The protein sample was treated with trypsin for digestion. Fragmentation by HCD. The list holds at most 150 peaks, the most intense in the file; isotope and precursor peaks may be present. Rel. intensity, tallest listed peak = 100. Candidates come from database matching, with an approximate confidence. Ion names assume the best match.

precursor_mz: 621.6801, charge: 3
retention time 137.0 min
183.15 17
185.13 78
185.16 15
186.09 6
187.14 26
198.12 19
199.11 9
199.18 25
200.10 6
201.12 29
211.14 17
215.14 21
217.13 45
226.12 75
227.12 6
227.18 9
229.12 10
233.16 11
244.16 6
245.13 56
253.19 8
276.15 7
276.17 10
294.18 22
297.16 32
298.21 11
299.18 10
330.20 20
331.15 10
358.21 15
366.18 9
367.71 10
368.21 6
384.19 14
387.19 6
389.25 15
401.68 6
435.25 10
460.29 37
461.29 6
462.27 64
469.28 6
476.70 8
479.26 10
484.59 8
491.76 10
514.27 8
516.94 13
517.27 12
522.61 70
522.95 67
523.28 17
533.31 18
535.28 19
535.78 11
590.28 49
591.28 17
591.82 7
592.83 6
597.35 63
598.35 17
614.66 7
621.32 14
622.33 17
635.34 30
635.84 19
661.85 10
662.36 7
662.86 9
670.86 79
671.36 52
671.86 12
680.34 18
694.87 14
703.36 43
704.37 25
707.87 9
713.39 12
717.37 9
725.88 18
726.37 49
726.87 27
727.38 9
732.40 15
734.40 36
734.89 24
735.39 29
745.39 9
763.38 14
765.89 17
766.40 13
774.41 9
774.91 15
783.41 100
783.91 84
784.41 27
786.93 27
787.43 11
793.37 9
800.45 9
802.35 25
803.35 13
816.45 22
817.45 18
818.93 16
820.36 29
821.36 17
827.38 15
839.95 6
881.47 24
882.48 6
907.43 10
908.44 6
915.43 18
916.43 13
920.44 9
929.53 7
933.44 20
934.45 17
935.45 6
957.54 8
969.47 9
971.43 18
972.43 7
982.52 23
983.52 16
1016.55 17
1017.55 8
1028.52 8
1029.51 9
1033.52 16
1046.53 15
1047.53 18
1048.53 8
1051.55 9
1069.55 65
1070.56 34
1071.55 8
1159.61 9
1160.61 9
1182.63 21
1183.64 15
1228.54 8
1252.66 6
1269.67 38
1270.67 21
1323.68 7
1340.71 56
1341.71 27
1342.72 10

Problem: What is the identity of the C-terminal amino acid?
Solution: Arginine, written R.

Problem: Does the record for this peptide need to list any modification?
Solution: Modifications to report: none.

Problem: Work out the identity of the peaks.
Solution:
y2 +TR: 276.17
y3 +L: 389.25
y4 +A: 460.29
y5 +H: 597.35
y5 2+: 299.18
y6 +H: 734.40
y6 2+: 367.71
y7 +F: 881.47
y8 +T: 982.52
y8 2+: 491.76
y9 +S: 1069.55
y9 2+: 535.28
y10 +L: 1182.63
y10 2+: 591.82
y11 +S: 1269.67
y11 2+: 635.34
y12 +A: 1340.71
y12 2+: 670.86
y13 2+ +Q: 734.89
y14 2+ +P: 783.41
y14 3+: 522.61
y15 2+ +I: 839.95
b2 +AL: 185.13
b3 +I: 298.21
y9-H2O: 1051.55
y12-NH3: 1323.68
y12-H2O 2+: 661.85
y13-H2O 2+: 725.88
y13-NH3 2+: 726.37
y14-H2O 2+: 774.41
y14-NH3 2+: 774.91
internal-IP-CO: 183.15
internal-LT-CO: 187.14
internal-PQ-CO: 198.12
internal-LI-CO: 199.18
internal-QA: 200.10
internal-SL: 201.12
internal-IP: 211.14
internal-LT: 215.14
internal-PQ: 226.12
internal-LI: 227.18
internal-PQA: 297.16
internal-PQAS: 384.19
internal-PQ M+1: 227.12
y6 2+ M+1: 368.21
y4 M+1: 461.29
y14 3+ M+1: 522.95
y14 3+ M+2: 523.28
y9 2+ M+1: 535.78
y5 M+1: 598.35
y11 2+ M+1: 635.84
y12-H2O 2+ M+1: 662.36
y12-H2O 2+ M+2: 662.86
y12 2+ M+1: 671.36
y12 2+ M+2: 671.86
y13-NH3 2+ M+1: 726.87
y13-NH3 2+ M+2: 727.38
y13 2+ M+1: 735.39
y14 2+ M+1: 783.91
y14 2+ M+2: 784.41
y7 M+1: 882.48
y8 M+1: 983.52
y9 M+1: 1070.56
y9 M+2: 1071.55
y10 M+1: 1183.64
y11 M+1: 1270.67
y12 M+1: 1341.71
y12 M+2: 1342.72

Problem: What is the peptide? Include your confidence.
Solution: {"ALIPQASLSTFHHALTR": 0.99}
Further peaks fit a co-eluting peptide: ESGNRFEILLIGQEEK/3 at m/z 621.33, with y2 276.15, y5 590.28, y6 703.36, y7 816.45, b7 820.36, y8 929.53, b8 933.44, b9 1046.53, b10 1159.61